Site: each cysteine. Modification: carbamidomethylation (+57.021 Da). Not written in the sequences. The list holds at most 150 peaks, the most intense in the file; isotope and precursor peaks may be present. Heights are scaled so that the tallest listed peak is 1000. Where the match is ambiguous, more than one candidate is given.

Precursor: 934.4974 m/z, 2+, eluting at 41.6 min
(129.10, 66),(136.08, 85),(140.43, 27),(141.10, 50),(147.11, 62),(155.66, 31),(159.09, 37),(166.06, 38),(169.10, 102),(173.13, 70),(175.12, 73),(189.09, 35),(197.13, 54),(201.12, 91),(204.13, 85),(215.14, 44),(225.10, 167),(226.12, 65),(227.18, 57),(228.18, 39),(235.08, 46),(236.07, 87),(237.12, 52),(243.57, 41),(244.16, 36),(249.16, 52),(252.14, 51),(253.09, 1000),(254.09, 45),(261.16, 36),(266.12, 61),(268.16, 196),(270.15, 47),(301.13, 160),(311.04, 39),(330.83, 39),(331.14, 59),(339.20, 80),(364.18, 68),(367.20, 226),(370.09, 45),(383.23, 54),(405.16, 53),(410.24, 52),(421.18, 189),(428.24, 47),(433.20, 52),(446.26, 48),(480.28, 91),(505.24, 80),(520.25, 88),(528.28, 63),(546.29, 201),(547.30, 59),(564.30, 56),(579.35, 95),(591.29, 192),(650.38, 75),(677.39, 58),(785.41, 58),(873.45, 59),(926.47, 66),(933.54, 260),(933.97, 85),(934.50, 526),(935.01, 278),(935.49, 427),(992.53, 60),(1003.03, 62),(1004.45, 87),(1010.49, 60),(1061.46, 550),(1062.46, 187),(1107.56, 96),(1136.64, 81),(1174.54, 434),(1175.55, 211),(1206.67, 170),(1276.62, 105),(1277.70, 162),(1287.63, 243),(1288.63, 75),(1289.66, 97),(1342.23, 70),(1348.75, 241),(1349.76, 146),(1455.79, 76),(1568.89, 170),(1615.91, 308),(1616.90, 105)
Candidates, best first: {"DHPAVAATLN[Deamidated]NLAVLYGK": "55%", "DHPAVAATLNN[Deamidated]LAVLYGK": "45%"}
Measured neutral mass: 1866.980 Da
Matched peaks under the best match:
y1: 147.11
y2: 204.13
y3: 367.20
y4: 480.28
y5: 579.35
y6: 650.38
y9: 992.53
y11: 1206.67
y12: 1277.70
y13: 1348.75
y16: 1615.91
b2: 253.09
b4: 421.18
b5: 520.25
b6: 591.29
b13: 1289.66
y1-H2O: 129.10
b2-H2O: 235.08
a2: 225.10
prec^2: 934.50
PA-CO internal: 141.10
PA internal: 169.10
TL-H2O internal: 197.13
TL internal: 215.14
PAV internal: 268.16
PAVA internal: 339.20
PAVAA internal: 410.24
Imm-Y: 136.08
b2 isotope: 254.09
prec^2 isotope: 935.01
y13 isotope: 1349.76
y16 isotope: 1616.90

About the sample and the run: Sample from Homo sapiens. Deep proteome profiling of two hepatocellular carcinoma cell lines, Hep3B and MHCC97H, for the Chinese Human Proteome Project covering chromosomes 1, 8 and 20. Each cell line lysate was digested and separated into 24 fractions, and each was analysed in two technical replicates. Conditions of this sample: run type: fraction series; strain: MHCC97H; material: cells; health: hepatocellular carcinoma; method: Q Exactive, data-dependent LC-MS/MS; fraction: fraction 13. Frag. method: HCD.